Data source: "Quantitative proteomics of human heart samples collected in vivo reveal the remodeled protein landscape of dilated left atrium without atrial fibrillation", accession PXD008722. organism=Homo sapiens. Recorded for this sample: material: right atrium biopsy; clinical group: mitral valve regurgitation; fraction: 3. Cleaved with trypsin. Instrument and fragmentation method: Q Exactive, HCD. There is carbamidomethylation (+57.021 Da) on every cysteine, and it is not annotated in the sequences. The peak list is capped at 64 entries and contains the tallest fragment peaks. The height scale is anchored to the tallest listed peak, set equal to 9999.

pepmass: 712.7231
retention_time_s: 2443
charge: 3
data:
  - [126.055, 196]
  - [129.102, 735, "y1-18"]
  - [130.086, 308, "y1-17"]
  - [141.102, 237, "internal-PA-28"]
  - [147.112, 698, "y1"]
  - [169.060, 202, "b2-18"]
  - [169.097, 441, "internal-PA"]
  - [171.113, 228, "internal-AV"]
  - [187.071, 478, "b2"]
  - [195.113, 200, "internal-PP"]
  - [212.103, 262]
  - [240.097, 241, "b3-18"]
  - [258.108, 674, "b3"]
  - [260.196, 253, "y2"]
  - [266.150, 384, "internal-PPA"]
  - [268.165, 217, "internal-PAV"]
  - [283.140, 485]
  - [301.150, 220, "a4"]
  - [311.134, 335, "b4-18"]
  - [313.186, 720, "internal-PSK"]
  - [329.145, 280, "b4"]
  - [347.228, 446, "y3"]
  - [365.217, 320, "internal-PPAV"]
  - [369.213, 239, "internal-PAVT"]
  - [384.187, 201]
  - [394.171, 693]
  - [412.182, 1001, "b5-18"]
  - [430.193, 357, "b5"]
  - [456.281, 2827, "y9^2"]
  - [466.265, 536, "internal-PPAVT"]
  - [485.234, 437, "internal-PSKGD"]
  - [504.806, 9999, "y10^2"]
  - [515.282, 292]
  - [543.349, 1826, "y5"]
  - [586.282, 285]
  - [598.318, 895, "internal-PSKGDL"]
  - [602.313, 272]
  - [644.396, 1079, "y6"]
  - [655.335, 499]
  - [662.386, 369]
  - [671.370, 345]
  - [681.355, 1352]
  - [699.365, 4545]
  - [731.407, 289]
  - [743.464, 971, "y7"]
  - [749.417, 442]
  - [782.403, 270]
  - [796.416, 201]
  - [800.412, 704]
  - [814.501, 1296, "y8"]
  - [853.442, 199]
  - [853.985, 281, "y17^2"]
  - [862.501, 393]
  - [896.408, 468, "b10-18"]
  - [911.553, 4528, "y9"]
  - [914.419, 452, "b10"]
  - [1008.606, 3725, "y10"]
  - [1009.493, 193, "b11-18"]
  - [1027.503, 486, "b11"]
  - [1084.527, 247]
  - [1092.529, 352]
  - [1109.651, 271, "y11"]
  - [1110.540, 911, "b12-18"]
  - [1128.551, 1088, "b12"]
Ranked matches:
#1 EGAATPSKGDLTPPAVTPVSLK 0.99
Mods: none | Elemental formula: C94H158N24O32 | Monoisotopic mass: 2135.1474 Da | Bond coverage: 15 of 21 | Protein: Nascent polypeptide-associated complex subunit alpha, muscle-specific form (NACA, E9PAV3) | Residues: 1423-1444 | Precursor neutral mass: 2135.147 Da